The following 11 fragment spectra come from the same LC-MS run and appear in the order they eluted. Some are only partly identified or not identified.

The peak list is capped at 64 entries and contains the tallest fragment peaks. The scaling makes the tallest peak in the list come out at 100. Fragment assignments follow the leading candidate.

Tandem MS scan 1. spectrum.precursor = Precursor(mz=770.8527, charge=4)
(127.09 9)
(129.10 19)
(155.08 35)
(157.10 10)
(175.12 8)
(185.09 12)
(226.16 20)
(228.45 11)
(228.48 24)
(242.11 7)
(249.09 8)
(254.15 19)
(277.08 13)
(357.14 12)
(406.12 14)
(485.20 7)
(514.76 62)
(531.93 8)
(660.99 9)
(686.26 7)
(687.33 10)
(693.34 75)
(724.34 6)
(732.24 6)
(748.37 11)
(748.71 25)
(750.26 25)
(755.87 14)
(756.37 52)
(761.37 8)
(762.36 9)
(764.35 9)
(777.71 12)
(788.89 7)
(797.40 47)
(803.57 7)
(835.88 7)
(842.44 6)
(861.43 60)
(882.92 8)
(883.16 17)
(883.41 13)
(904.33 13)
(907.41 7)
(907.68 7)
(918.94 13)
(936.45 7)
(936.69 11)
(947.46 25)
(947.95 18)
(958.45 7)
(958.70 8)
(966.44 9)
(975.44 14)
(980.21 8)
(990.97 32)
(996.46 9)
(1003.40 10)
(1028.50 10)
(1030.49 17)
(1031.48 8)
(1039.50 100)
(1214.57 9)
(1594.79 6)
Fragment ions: 127.09 is int. PG-CO, 129.10 is y1-H2O, 155.08 is int. PG, 157.10 is int. GV, 185.09 is int. PS, 226.16 is int. PK, 242.11 is int. PSG, 249.09 is a2, 254.15 is int. PGV, 277.08 is b2, 357.14 is int. PSGN[+0.9840], 406.12 is b3, 485.20 is int. PSGN[+0.9840]GA, 514.76 is y9(2+), 531.93 is y15(3+), 660.99 is y20(3+), 686.26 is b7-CH4SO, 693.34 is y21(3+), 732.24 is b7-H2O, 750.26 is b7, 777.71 is y24(3+), 788.89 is y15-NH3(2+), 797.40 is y15(2+), 842.44 is y7, 861.43 is y17(2+), 904.33 is b9, 918.94 is y18(2+), 947.46 is y19(2+), 990.97 is y20(2+), 1003.40 is b10, 1028.50 is y9, 1030.49 is y21-H2O(2+), 1039.50 is y21(2+), 1214.57 is y11
Plausible peptides:
* M[+15.9949]EEESGAPGVPSGN[+0.9840]GAPGPKGEGERPAQNEK: 90%
Molecular formula: C125H198N38O51S | Calculated monoisotopic mass: 3079.3789 Da | Error: +0.9 ppm | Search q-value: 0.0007 | Measured neutral mass: 3079.382 Da

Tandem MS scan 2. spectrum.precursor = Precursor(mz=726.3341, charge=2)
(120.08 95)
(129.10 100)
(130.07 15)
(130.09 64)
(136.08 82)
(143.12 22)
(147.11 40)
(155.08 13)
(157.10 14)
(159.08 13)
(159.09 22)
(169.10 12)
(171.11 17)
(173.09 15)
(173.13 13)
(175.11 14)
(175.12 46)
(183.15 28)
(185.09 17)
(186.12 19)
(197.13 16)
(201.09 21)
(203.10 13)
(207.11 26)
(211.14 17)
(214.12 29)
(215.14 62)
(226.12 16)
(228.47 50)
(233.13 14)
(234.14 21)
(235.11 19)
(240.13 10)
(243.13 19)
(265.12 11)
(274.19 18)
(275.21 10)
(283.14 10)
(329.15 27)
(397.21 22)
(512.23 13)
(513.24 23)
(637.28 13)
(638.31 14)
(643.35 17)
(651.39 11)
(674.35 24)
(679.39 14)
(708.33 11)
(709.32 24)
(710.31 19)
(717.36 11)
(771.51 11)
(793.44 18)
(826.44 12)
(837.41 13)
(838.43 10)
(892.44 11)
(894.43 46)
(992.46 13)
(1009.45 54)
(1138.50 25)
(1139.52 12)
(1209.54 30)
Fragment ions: 136.08 is immonium Y, 215.14 is a2, 243.13 is b2, 274.19 is y2, 674.35 is y6, 837.41 is y7, 894.43 is y8, 1009.45 is y9, 1138.50 is y10, 1209.54 is y11
Plausible peptides:
* ELAEDGYS[+27.9949]GVEVR: 85%
Molecular formula: C61H94N16O25 | Calculated monoisotopic mass: 1450.6576 Da | Error: -2.7 ppm | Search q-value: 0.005 | Measured neutral mass: 1450.654 Da

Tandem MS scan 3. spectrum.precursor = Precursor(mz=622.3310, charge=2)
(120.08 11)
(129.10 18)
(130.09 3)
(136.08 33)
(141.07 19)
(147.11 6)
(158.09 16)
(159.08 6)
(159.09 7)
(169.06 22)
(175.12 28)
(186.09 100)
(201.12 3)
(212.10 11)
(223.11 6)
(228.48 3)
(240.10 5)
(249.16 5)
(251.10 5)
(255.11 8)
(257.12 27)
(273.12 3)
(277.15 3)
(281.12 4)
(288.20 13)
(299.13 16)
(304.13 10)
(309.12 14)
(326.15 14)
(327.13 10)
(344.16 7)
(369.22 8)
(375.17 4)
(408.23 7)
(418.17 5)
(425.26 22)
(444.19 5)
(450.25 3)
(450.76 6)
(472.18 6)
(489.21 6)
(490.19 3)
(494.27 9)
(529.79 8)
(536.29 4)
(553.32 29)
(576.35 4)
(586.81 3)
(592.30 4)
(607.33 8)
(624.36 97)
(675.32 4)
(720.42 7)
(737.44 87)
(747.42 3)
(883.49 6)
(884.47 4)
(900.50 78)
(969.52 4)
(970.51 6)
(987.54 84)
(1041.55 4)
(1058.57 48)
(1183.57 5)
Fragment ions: 136.08 is immonium Y, 141.07 is int. AS-H2O, 158.09 is a2, 159.08 is int. AS, 169.06 is b2-NH3, 175.12 is y1, 186.09 is b2, 223.11 is int. SY-CO, 240.10 is b3-NH3, 249.16 is int. YL-CO, 251.10 is int. SY, 255.11 is int. NAS-H2O, 257.12 is b3, 273.12 is int. NAS, 277.15 is int. YL, 288.20 is y2, 326.15 is b4-H2O, 327.13 is b4-NH3, 344.16 is b4, 369.22 is y6(2+), 408.23 is y3-NH3, 425.26 is y3, 450.25 is int. LAQH, 450.76 is y7(2+), 489.21 is b5-H2O, 490.19 is b5-NH3, 494.27 is y8(2+), 529.79 is y9(2+), 536.29 is y4-NH3, 553.32 is y4, 586.81 is y10(2+), 607.33 is y5-NH3, 624.36 is y5, 720.42 is y6-NH3, 737.44 is y6, 883.49 is y7-NH3, 900.50 is y7, 969.52 is y8-H2O, 970.51 is y8-NH3, 987.54 is y8, 1041.55 is y9-NH3, 1058.57 is y9
Plausible peptides:
* ANASYLAQHLR: 99%
Molecular formula: C54H86N18O16 | Calculated monoisotopic mass: 1242.6469 Da | Error: +0.4 ppm | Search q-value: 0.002 | Measured neutral mass: 1242.647 Da | Termini: one end was not made by the enzyme

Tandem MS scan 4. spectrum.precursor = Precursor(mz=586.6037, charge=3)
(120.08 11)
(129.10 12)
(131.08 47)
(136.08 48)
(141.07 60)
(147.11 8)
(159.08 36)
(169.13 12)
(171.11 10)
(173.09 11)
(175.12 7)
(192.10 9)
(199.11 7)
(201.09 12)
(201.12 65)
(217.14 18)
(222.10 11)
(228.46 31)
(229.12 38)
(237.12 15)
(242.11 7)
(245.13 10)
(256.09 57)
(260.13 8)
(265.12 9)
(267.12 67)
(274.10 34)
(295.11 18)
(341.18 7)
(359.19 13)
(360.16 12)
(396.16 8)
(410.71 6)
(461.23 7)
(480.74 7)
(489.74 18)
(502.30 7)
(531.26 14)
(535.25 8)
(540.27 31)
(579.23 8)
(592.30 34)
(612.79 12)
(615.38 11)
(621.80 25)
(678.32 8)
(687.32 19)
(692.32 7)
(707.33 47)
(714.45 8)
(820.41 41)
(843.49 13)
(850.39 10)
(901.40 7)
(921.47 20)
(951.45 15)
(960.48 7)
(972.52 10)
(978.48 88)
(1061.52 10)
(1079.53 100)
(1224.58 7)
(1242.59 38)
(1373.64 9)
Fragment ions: none made
Plausible peptides: unidentified
Measured neutral mass: 1756.789 Da

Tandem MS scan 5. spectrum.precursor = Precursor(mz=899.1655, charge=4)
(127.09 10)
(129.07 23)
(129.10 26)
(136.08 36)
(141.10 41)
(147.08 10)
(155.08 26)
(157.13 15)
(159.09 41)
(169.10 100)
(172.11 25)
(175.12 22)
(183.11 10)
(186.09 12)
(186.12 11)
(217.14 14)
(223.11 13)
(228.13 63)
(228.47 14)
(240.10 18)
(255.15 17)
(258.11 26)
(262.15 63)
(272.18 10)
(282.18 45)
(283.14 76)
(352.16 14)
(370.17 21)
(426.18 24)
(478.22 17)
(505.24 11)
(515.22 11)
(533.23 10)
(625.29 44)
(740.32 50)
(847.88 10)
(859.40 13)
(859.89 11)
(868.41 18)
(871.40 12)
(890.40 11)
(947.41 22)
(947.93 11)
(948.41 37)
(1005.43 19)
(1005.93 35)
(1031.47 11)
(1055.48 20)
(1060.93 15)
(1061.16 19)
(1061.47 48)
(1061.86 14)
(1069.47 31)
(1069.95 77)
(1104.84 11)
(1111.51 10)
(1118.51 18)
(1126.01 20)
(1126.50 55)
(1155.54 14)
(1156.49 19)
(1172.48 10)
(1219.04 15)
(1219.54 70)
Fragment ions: 136.08 is immonium Y, 175.12 is y1, 228.13 is b2, 262.15 is y2, 282.18 is int. PAI, 283.14 is int. PGQ, 370.17 is int. PGQS, 478.22 is y4, 533.23 is int. PGQSY, 625.29 is y5, 740.32 is y6, 868.41 is y7, 1031.47 is y8, 1055.48 is y29(3+), 1111.51 is b31(3+), 1118.51 is y9, 1156.49 is y21(2+)
Plausible peptides:
* LNVCVS[-18.0106]KQPAIM[+15.9949]PGQSYGLEDGSCSYKDFSESR: 25%
Measured neutral mass: 3592.633 Da

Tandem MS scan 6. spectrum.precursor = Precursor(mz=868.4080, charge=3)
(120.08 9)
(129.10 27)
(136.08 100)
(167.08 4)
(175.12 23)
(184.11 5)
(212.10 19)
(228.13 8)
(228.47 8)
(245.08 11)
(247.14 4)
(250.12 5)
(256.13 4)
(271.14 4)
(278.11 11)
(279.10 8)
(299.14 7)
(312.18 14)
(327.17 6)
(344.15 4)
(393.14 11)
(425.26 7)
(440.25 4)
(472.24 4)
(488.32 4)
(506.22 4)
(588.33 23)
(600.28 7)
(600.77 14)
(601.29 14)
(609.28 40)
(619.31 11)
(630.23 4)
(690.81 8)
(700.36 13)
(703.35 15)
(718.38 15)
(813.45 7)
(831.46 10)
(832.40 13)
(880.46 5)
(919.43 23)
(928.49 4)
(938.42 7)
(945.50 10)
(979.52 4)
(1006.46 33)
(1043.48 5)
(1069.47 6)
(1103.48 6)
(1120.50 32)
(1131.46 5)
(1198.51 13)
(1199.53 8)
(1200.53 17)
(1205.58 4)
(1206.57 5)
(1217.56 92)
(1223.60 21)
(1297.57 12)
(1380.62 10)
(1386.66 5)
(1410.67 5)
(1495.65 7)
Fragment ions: 120.08 is immonium F, 136.08 is immonium Y, 175.12 is y1, 184.11 is int. PN-CO, 212.10 is int. PN, 228.13 is int. IN, 245.08 is b2, 247.14 is int. FV, 250.12 is int. NY-CO, 278.11 is int. NY, 279.10 is int. YD, 299.14 is int. PNS, 312.18 is y2, 344.15 is b3, 393.14 is int. NYD, 425.26 is y3, 472.24 is b4, 488.32 is int. KFVI, 506.22 is int. INYD, 588.33 is y4, 600.28 is y10-H2O(2+), 600.77 is y10-NH3(2+), 609.28 is y10(2+), 619.31 is b5, 630.23 is int. PNSSED, 690.81 is y11(2+), 700.36 is b6-H2O, 703.35 is y5, 718.38 is b6, 813.45 is b7-H2O, 831.46 is b7, 832.40 is y6, 919.43 is y7, 928.49 is b8-NH3, 945.50 is b8, 1006.46 is y8, 1103.48 is y9-NH3, 1120.50 is y9, 1200.53 is y10-NH3, 1205.58 is b10-H2O, 1206.57 is b10-NH3, 1217.56 is y10, 1223.60 is b10, 1380.62 is y11, 1386.66 is b11, 1495.65 is y12
Plausible peptides:
* EDVKFVINYDYPNSSEDYIHR: 99%
Molecular formula: C117H167N29O39 | Calculated monoisotopic mass: 2602.1976 Da | Error: +1.8 ppm | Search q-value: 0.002 | Measured neutral mass: 2602.202 Da | Termini: one end was not made by the enzyme

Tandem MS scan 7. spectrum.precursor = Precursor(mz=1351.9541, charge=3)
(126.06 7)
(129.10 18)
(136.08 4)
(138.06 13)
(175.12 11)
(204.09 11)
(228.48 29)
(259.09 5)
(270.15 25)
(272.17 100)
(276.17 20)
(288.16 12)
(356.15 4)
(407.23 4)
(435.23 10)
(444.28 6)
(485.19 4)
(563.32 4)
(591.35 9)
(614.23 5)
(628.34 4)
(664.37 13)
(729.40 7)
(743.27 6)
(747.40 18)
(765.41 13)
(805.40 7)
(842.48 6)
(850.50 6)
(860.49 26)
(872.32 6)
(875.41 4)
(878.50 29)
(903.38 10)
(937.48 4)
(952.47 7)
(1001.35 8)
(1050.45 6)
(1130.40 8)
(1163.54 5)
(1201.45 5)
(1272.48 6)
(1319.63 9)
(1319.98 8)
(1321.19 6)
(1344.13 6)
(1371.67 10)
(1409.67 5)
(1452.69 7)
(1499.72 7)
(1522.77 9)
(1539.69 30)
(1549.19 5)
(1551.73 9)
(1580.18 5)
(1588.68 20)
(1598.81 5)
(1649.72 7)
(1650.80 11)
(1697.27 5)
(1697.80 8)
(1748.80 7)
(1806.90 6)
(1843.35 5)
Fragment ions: 175.12 is y1, 259.09 is int. EE, 270.15 is b3-H2O, 272.17 is y2, 276.17 is int. FK, 288.16 is b3, 356.15 is int. PEE, 407.23 is a4, 435.23 is b4, 444.28 is int. KTTI, 485.19 is int. PEEE, 563.32 is b5, 614.23 is int. PEEEE, 664.37 is b6, 743.27 is int. PEEEEE, 747.40 is b7-H2O, 765.41 is b7, 805.40 is y7-H3PO4, 850.50 is a8, 860.49 is b8-H2O, 875.41 is b15(2+), 878.50 is b8, 903.38 is y7, 952.47 is y8-H3PO4, 1050.45 is y8, 1163.54 is y9, 1452.69 is y12-H3PO4, 1539.69 is y27-H3PO4(2+), 1580.18 is y27-NH3(2+), 1588.68 is y27(2+), 1649.72 is y13, 1697.27 is y30-H3PO4(2+), 1748.80 is y14, 1806.90 is y16-H3PO4
Plausible peptides:
* STVFKTTIPEEEEEEEEAAGVVVEEELFHQQGT[+79.9663]PR: 85%
Molecular formula: C172H266N43O68P | Calculated monoisotopic mass: 4052.8416 Da | Error: -0.3 ppm | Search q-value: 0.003 | Measured neutral mass: 4052.840 Da

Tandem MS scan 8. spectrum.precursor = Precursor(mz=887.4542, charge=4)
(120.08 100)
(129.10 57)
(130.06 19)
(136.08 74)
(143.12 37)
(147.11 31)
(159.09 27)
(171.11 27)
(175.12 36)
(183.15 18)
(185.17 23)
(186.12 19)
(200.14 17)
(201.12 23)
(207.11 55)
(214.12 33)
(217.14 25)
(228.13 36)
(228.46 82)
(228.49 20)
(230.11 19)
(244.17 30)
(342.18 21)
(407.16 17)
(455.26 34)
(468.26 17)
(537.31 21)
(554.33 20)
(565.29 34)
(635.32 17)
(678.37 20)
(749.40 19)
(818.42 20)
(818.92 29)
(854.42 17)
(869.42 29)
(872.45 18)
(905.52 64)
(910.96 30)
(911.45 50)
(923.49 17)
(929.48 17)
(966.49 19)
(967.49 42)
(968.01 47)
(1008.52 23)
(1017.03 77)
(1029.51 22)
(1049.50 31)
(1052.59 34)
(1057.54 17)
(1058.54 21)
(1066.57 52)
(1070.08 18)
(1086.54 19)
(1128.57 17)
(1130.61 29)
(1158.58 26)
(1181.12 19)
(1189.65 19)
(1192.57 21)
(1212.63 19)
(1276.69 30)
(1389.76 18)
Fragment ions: 120.08 is immonium F, 129.10 is y1-H2O, 143.12 is a2, 147.11 is y1, 171.11 is b2, 200.14 is a3, 201.12 is int. VT, 228.13 is b3, 230.11 is int. QT, 244.17 is y2, 342.18 is b4, 455.26 is b5, 468.26 is y4, 537.31 is b6-NH3, 554.33 is b6, 678.37 is y18(3+), 905.52 is y8, 910.96 is y16(2+), 911.45 is b10-NH3, 967.49 is y17(2+), 1008.52 is y18-NH3(2+), 1017.03 is y18(2+), 1052.59 is y9, 1066.57 is y19(2+), 1130.61 is y20(2+), 1181.12 is y21(2+), 1189.65 is y10, 1276.69 is y11, 1389.76 is y12
Plausible peptides:
* AVGNIVTGTDEQTQVVLNCDVLSHFPNLLSHPK isolated at M+1: 50%
* AVGNIVTGTDEQ[+0.9840]TQVVLNCDVLSHFPNLLSHPK: 45%
Measured neutral mass: 3545.788 Da (M+1 peak)

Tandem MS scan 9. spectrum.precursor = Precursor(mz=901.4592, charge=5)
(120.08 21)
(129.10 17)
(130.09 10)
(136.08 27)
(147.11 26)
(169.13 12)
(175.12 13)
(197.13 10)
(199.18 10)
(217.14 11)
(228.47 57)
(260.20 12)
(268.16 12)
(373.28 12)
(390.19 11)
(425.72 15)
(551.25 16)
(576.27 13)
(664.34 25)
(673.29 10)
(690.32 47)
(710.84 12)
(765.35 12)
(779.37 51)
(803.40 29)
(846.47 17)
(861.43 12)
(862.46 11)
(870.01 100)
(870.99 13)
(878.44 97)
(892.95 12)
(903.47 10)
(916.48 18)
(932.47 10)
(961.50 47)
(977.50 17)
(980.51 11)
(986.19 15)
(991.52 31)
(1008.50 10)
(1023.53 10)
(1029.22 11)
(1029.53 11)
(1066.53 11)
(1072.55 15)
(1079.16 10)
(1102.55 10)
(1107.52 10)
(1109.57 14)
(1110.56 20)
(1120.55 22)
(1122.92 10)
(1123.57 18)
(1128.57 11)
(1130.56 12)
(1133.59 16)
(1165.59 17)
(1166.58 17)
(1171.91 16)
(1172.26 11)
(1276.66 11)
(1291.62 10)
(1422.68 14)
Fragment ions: 120.08 is immonium F, 129.10 is y1-H2O, 130.09 is y1-NH3, 147.11 is y1, 260.20 is y2, 373.28 is y3, 390.19 is b7(2+), 551.25 is b5, 664.34 is b6, 710.84 is b13(2+), 779.37 is b7, 846.47 is y7, 861.43 is y15(2+), 878.44 is b8, 961.50 is y8, 991.52 is b9, 1102.55 is b10-H2O, 1109.57 is y29(3+), 1128.57 is y30(3+), 1291.62 is b12
Plausible peptides:
* LGEHNIDVLEGNEQFINAAKIIT[+27.9949]HPNFNGNTLDNDIMLIK: 15%
* LGEHNIDVLEGNEQFINAAKIITHPNFNGNT[+27.9949]LDNDIMLIK: 15%
* LGEHNIDVLEGNEQFINAAK[+27.9949]IITHPNFNGNTLDNDIMLIK: 5%
Measured neutral mass: 4502.260 Da

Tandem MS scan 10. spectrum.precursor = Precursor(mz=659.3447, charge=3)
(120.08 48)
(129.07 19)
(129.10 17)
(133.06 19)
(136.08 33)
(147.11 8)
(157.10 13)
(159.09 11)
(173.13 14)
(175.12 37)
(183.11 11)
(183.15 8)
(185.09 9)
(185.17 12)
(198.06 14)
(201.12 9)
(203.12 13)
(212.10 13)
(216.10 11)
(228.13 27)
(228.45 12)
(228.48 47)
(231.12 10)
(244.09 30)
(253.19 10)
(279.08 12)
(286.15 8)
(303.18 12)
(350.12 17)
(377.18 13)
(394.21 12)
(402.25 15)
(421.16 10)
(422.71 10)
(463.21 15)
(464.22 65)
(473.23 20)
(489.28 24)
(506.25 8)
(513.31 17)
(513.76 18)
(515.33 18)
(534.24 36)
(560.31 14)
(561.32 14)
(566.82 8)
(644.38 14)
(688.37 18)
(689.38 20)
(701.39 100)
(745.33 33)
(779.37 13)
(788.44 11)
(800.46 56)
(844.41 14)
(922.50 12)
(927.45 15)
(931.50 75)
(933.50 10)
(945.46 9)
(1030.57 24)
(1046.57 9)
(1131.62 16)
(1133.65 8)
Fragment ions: 129.07 is int. GA, 129.10 is int. VG-CO, 157.10 is int. VG, 173.13 is int. VT-CO, 175.12 is y1, 183.11 is int. VT-H2O, 201.12 is int. VT, 203.12 is int. VM-CO, 212.10 is int. PN, 228.13 is int. VGA, 231.12 is int. VM, 279.08 is b2, 286.15 is y3-NH3, 303.18 is y3, 350.12 is b3, 402.25 is y4, 463.21 is b4, 506.25 is a5, 515.33 is y5, 534.24 is b5, 644.38 is y6, 701.39 is y7, 745.33 is b7, 800.46 is y8, 844.41 is b8, 922.50 is y18(2+), 927.45 is b9-H2O, 931.50 is y9, 945.46 is b9, 1030.57 is y10, 1131.62 is y11
Plausible peptides:
* MM[+15.9949]AIAPNVTVMVGELVGAR isolated at M+1: 50%
* M[+15.9949]MAIAPNVTVMVGELVGAR isolated at M+1: 45%
Measured neutral mass: 1975.012 Da (M+1 peak)

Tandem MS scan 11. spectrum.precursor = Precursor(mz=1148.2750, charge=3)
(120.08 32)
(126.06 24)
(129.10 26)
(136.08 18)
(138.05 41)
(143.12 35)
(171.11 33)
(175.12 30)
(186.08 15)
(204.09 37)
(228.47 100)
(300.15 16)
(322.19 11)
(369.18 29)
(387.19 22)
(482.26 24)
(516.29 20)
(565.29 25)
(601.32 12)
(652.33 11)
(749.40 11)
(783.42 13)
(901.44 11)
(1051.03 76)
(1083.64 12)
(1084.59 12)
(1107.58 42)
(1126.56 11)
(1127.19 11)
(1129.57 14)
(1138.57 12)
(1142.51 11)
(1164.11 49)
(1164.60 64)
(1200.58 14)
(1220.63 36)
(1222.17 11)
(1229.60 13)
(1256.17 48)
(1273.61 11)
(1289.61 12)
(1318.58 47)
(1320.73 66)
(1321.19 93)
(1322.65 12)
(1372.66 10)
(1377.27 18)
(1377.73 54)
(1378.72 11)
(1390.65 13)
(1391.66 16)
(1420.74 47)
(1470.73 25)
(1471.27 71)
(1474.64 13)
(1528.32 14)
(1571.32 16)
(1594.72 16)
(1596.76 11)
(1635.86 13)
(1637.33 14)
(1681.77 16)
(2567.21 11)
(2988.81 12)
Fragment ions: 136.08 is immonium Y, 143.12 is a2, 171.11 is b2, 175.12 is y1, 300.15 is b3, 369.18 is b4-H2O, 387.19 is b4, 482.26 is b5-H2O, 516.29 is y4, 601.32 is b6, 783.42 is b8-H2O, 1051.03 is y18(2+), 1107.58 is y19(2+), 1164.11 is y20(2+), 1200.58 is y10, 1220.63 is y21(2+), 1256.17 is y22(2+), 1420.74 is y25(2+), 1470.73 is y13, 1471.27 is y26(2+), 1571.32 is y28(2+), 1635.86 is y29(2+)
Plausible peptides:
* AVESITSLEAIIIPYRVDVGNPEESLEMPLR isolated at M+2: 90%
Molecular formula: C152H250N38O50S | Calculated monoisotopic mass: 3439.7909 Da | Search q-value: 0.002 | Measured neutral mass: 3441.803 Da (M+2 peak)

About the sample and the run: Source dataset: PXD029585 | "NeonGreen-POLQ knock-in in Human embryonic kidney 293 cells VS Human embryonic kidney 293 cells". Material from Homo sapiens was analysed. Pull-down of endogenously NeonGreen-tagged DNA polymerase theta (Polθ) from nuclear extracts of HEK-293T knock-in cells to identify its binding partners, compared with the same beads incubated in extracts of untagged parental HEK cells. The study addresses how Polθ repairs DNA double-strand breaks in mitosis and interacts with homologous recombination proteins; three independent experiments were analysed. Sample conditions: strain: HEK-293T; material: nuclear extract; extract: mNeonGreen-Trap immunoprecipitation. Proteins were proteolysed with trypsin. Fragmentation was carried out by HCD, with Orbitrap Exploris 480 as the instrument.